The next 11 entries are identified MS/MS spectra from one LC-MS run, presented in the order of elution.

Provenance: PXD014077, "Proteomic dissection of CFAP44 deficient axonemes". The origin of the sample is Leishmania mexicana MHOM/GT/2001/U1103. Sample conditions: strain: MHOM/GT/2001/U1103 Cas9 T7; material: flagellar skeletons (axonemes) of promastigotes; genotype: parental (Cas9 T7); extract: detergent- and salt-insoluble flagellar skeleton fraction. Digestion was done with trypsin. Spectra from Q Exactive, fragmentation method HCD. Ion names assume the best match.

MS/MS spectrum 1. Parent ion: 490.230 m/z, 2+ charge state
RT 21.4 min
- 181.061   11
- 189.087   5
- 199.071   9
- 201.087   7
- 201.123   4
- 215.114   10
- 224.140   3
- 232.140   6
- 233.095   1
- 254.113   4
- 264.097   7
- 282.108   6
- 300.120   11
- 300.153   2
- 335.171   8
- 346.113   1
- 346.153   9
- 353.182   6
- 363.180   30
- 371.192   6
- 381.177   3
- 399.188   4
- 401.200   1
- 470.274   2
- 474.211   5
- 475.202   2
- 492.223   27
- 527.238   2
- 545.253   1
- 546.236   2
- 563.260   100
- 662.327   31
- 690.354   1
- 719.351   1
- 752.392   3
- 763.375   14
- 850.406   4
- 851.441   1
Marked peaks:
mz,ion
189.09,a2
199.07,b2-18
201.09,int. AE
201.12,int. TV
215.11,y2-17
232.14,y2
300.12,b3-18
300.15,int. VAE
346.15,y3-17
363.18,y3
399.19,b4-18
401.20,int. TVAE
474.21,y4-18
492.22,y4
545.25,y5-18
546.24,y5-17
563.26,y5
662.33,y6
763.38,y7
850.41,y8
Leading candidate: ESTVAEMGR (0.99)
Formula: C38H66N12O16S
Monoisotopic mass: 978.4440 Da
Explained intensity: 81%
Backbone bonds with an ion: 7 of 8
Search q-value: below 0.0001

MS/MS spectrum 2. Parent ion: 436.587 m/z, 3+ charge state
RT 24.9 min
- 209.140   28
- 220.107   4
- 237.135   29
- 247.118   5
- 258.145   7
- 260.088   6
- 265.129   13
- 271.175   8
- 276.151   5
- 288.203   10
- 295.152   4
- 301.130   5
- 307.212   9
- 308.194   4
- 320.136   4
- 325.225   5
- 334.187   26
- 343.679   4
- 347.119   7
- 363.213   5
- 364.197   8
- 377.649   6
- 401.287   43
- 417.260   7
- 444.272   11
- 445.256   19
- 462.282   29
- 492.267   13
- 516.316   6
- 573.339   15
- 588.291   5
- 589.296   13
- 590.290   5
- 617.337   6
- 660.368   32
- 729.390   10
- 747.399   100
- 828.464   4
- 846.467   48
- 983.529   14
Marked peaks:
mz,ion
209.14,int. VH-28
237.14,int. VH
260.09,int. SGD
271.18,y2-17
288.20,y2
307.21,b3-18
308.19,b3-17
325.23,b3
334.19,int. PVH
347.12,int. SSGD
401.29,y3
444.27,b4-18
445.26,b4-17
462.28,b4
492.27,y9^2
516.32,y4
573.34,y5
660.37,y6
729.39,y7-18
747.40,y7
828.46,y8-18
846.47,y8
983.53,y9
Leading candidate: KPVHVSSGDLLR (0.99)
Formula: C57H98N18O17
Monoisotopic mass: 1306.7357 Da
Explained intensity: 82%
Backbone bonds with an ion: 8 of 11
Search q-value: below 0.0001

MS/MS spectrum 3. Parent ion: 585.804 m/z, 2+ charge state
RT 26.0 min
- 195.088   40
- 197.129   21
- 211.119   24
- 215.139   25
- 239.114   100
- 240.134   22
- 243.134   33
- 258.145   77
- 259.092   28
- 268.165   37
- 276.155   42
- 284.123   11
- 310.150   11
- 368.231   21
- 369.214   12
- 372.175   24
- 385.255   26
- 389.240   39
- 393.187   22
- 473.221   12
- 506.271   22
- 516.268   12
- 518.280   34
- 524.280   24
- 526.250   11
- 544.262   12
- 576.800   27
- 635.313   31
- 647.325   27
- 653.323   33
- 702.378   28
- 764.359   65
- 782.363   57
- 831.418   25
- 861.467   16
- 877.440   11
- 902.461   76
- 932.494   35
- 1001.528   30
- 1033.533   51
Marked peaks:
mz,ion
197.13,int. TI-18
211.12,a2
215.14,int. TI
239.11,b2
243.13,int. IE
258.15,y2-18
259.09,int. EE
276.16,y2
310.15,b3
372.18,int. IEE
389.24,y3
393.19,b4-18
473.22,int. TIEE
506.27,b5-18
518.28,y4
524.28,b5
576.80,parent-18^2
635.31,b6-18
647.33,y5
653.32,b6
764.36,b7-18
782.36,b7
861.47,y7
877.44,b8-18
932.49,y8
1033.53,y9
Leading candidate: HTATIEELEK (0.99)
Formula: C50H83N13O19
Monoisotopic mass: 1169.5928 Da
Explained intensity: 71%
Backbone bonds with an ion: 7 of 9
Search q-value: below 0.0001

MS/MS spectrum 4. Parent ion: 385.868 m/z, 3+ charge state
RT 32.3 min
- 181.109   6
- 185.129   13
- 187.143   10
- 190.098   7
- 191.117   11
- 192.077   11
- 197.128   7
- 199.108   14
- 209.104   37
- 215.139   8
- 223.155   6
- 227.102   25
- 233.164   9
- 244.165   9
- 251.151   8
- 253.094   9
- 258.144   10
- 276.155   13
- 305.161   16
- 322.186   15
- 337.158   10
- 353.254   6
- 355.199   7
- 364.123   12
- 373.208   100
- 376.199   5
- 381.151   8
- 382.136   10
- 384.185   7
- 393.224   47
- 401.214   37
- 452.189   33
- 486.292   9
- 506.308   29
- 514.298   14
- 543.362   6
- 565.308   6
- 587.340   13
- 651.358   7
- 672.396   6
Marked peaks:
mz,ion
181.11,a2
209.10,b2
305.16,y2-17
322.19,y2
337.16,b3
376.20,y3-17
381.15,int. HQD
393.22,y3
401.21,y7-18^2
452.19,b4
506.31,y4
Leading candidate: AHQDPTLAFR (0.99)
Formula: C51H78N16O15
Monoisotopic mass: 1154.5833 Da
Explained intensity: 40%
Backbone bonds with an ion: 6 of 9
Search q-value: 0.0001

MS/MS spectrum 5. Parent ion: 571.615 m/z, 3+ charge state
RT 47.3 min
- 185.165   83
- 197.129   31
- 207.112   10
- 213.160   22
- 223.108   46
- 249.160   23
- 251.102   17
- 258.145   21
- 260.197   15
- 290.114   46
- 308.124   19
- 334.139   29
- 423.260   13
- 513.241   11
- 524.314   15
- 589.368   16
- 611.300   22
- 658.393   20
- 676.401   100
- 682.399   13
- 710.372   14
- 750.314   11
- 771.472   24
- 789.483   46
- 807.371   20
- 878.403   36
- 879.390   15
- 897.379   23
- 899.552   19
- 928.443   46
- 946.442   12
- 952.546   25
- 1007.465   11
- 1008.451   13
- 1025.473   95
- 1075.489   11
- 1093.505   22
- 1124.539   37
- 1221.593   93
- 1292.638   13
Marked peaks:
mz,ion
258.15,b3
290.11,int. GSY-18
308.12,int. GSY
513.24,y8^2
611.30,y10^2
807.37,y6
878.40,y7
1007.47,y8-18
1008.45,y8-17
1025.47,y8
1124.54,y9
1221.59,y10
1292.64,y11
Leading candidate: LGSYAPVFAMRDEEK (0.99)
Formula: C76H117N19O24S
Monoisotopic mass: 1711.8240 Da
Explained intensity: 38%
Backbone bonds with an ion: 7 of 14
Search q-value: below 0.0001

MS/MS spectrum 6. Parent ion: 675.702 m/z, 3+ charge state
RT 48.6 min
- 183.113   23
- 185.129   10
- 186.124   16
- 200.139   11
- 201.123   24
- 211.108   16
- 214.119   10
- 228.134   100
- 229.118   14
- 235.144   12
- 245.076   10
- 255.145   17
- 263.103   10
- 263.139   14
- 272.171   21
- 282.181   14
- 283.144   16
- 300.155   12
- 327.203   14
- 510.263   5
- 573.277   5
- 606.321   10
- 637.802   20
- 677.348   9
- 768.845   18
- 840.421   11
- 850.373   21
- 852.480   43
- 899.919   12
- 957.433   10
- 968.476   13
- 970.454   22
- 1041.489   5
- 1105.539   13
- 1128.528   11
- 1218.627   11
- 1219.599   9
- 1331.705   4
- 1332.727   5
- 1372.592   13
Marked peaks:
mz,ion
185.13,b2
606.32,y6
677.35,y7
840.42,y8
968.48,y9
1105.54,y10
1218.63,y11
1331.71,y12
Leading candidate: LAITASHLLHQYAAATSTR (0.90)
Formula: C89H145N27O27
Monoisotopic mass: 2024.0803 Da
Explained intensity: 13%
Backbone bonds with an ion: 8 of 18
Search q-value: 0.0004

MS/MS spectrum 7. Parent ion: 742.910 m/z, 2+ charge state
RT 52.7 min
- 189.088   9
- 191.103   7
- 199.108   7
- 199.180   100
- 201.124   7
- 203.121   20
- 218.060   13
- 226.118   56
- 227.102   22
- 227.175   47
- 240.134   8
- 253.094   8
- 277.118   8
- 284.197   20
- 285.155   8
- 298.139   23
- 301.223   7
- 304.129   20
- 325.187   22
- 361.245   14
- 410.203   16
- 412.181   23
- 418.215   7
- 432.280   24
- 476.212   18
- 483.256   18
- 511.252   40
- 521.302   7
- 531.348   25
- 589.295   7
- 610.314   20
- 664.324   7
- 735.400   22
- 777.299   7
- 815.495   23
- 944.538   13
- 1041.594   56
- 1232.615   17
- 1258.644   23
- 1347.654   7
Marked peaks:
mz,ion
199.11,int. PE-28
199.18,a2
218.06,int. GC[+57.0215]
227.10,int. PE
227.18,b2
284.20,b3
285.16,int. ANV
298.14,int. PEA
361.25,y3
412.18,int. PEAN
432.28,y4
511.25,int. PEANV
521.30,y10^2
531.35,y5
815.50,y8
944.54,y9
1041.59,y10
1258.64,y12
Leading candidate: LIGC[+57.0215]PEANVVATLK (0.99)
Formula: C65H113N17O20S
Monoisotopic mass: 1483.8069 Da
Explained intensity: 60%
Backbone bonds with an ion: 8 of 13
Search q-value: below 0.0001

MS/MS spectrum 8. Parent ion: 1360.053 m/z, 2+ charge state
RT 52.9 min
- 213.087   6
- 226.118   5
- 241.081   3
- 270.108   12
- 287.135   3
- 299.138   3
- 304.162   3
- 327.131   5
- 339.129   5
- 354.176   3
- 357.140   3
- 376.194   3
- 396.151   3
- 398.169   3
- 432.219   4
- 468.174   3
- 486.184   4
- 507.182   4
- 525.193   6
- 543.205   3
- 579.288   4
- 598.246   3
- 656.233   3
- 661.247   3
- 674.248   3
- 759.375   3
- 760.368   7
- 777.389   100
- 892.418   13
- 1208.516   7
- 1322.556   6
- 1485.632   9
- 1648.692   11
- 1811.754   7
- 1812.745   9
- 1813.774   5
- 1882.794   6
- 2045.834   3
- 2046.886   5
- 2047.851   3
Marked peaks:
mz,ion
213.09,int. PD
270.11,b3
287.14,y2-17
299.14,a4
304.16,y2
327.13,b4
357.14,int. PDGS
396.15,b5-18
398.17,int. YAY
432.22,y3
486.18,int. PDGSE
525.19,b6-18
543.21,b6
579.29,y4
656.23,b7-18
674.25,b7
759.38,y6-18
760.37,y6-17
777.39,y6
892.42,y7
1208.52,y10
1322.56,y11
1485.63,y12
1648.69,y13
1811.75,y14
1812.75,y14 iso1
1882.79,y15
2045.83,y16
Leading candidate: GPDGSEMYAYYYNSNDDPTFQER (0.99)
Formula: C118H159N29O44S
Monoisotopic mass: 2718.0816 Da
Explained intensity: 85%
Backbone bonds with an ion: 15 of 22
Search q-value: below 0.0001

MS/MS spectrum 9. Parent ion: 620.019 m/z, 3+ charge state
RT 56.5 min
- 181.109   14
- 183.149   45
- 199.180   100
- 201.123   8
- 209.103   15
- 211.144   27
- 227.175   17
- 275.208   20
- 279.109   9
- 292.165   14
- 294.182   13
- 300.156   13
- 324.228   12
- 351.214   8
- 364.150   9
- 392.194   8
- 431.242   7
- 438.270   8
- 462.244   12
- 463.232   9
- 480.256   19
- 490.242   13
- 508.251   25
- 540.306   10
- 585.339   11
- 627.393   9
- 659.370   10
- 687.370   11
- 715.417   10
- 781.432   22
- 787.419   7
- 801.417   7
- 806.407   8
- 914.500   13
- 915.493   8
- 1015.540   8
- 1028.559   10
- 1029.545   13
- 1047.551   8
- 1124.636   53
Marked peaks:
mz,ion
199.18,a2
227.18,b2
275.21,y2
300.16,int. IEG
324.23,int. PIL
364.15,int. SEF
438.27,y3
540.31,int. PILSE
585.34,y4
687.37,int. PILSEF
801.42,y6
914.50,y7
1124.64,y9
Leading candidate: LIEGIAHPILSEFYKK (0.90)
Formula: C89H140N20O23
Monoisotopic mass: 1857.0400 Da
Explained intensity: 44%
Backbone bonds with an ion: 7 of 15
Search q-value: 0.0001

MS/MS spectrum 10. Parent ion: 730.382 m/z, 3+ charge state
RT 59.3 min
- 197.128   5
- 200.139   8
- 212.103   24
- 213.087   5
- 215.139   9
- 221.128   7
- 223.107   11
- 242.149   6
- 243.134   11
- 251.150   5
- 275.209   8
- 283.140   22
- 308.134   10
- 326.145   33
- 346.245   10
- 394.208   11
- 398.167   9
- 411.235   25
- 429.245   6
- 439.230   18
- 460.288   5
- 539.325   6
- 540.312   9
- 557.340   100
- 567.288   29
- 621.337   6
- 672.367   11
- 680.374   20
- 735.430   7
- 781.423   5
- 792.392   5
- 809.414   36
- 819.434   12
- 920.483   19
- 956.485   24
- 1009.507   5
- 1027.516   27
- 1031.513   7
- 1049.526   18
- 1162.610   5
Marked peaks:
mz,ion
200.14,int. AK
212.10,int. PN
213.09,int. DP
215.14,int. LE-28
242.15,int. IQ
243.13,int. LE
251.15,int. HI
275.21,y2
283.14,int. PNA
308.13,b3-18
326.15,b3
346.25,y3
398.17,int. DPNA
411.24,a4
439.23,b4
460.29,y4
540.31,y5-17
557.34,y5
567.29,b5
672.37,y6
680.37,b6
781.42,a7
792.39,b7-17
809.41,b7
819.43,y7
920.48,y8
956.49,b8
1009.51,b9-18
1027.52,b9
1031.51,y9-18
1049.53,y9
1162.61,y10
Leading candidate: TSHIQLEFAIETFDPNAKK (0.99)
Formula: C99H153N25O31
Monoisotopic mass: 2188.1164 Da
Explained intensity: 90%
Backbone bonds with an ion: 15 of 18
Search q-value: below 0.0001

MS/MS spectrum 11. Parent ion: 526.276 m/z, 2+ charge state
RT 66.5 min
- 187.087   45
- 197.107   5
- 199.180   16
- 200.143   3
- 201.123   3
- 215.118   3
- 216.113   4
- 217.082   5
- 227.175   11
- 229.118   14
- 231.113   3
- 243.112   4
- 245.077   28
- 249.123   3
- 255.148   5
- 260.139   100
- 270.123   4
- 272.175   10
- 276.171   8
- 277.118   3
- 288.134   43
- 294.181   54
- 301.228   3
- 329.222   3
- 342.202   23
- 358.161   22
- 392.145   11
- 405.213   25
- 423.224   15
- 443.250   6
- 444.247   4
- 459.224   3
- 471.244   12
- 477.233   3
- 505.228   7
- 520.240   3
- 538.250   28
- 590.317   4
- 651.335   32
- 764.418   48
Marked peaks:
mz,ion
199.18,int. LL-28
201.12,int. LD-28
217.08,int. DE-28
227.18,int. LL
229.12,int. LD
245.08,int. DE
249.12,int. EF-28
260.14,a2
270.12,b2-18
276.17,y2-18
277.12,int. EF
288.13,b2
294.18,y2
342.20,int. LLD
358.16,int. LDE
392.15,int. DEF
405.21,y3-18
423.22,y3
471.24,int. LLDE
505.23,int. LDEF
520.24,y4-18
538.25,y4
651.34,y5
764.42,y6
Leading candidate: TWLLDEFK (0.99)
Formula: C51H74N10O14
Monoisotopic mass: 1050.5386 Da
Explained intensity: 83%
Backbone bonds with an ion: 5 of 7
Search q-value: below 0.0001